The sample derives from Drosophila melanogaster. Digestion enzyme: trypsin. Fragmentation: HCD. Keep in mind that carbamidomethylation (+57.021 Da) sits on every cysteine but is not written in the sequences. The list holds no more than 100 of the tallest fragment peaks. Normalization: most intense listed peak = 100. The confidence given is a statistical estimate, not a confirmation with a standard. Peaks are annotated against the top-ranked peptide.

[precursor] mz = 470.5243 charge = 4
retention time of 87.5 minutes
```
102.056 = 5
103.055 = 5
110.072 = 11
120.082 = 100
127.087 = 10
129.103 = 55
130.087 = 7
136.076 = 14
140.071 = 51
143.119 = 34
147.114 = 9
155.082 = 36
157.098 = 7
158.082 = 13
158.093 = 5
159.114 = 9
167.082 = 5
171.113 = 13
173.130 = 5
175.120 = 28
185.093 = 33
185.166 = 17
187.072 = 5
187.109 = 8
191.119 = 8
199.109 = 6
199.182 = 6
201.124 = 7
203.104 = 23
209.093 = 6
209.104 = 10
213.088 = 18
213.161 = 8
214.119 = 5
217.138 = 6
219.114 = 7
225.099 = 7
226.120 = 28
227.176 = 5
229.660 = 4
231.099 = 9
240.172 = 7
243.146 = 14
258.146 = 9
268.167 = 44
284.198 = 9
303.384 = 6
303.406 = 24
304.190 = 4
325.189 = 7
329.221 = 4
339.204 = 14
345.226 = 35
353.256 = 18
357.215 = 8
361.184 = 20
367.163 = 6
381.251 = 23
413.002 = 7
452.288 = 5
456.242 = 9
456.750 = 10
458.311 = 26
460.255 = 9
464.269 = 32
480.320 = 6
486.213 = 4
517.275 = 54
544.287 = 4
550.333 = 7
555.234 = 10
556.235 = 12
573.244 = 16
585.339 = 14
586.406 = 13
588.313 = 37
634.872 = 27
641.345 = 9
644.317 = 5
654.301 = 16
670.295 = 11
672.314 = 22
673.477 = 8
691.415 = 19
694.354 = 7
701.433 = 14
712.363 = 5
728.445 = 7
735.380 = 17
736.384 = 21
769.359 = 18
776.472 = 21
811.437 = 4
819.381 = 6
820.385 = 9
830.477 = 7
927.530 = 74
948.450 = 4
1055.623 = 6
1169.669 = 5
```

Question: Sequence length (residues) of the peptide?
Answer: It contains 17 residues.

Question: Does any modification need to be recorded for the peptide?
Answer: Modifications to report: none.

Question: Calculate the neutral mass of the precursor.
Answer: 1878.068 Da. Working: subtract the proton mass 1.00728 from the m/z, then multiply by 4.

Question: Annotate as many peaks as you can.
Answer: [(175.120, "y1"), (345.226, "y3"), (458.311, "y4"), (229.660, "y4(2+)"), (586.406, "y5"), (701.433, "y6"), (830.477, "y7"), (927.530, "y8"), (464.269, "y8(2+)"), (1055.623, "y9"), (1169.669, "y10"), (585.339, "y10(2+)"), (634.872, "y11(2+)"), (691.415, "y12(2+)"), (776.472, "y14(2+)"), (550.333, "y15(3+)"), (413.002, "y15(4+)"), (231.099, "b2"), (158.093, "y1-NH3"), (213.088, "b2-H2O"), (367.163, "b4-H2O"), (102.056, "a1"), (203.104, "a2"), (268.167, "internal PGL"), (284.198, "internal GLI"), (357.215, "internal DKL"), (381.251, "internal PGLI"), (480.320, "internal PGLIV")]

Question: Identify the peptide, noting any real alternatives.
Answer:
- ETPGLIVNKPEDKLGIR, confident, 99%